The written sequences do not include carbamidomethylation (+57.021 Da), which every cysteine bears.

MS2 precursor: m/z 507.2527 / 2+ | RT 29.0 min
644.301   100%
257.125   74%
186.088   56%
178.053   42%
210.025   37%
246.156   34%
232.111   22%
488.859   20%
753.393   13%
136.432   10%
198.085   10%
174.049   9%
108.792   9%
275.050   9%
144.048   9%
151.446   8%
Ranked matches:
1) ANAIPADDAR: fairly high
Modifications: none
Monoisotopic mass: 1012.4938 Da
Mass error: -2.9 ppm
Backbone bonds with an ion: 4 of 9
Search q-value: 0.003
Peak labels: b2 = 186.088; y2 = 246.156; b3 = 257.125; y6 = 644.301

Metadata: Cleavage enzyme: trypsin. How were the spectra acquired? On Q Exactive, using HCD.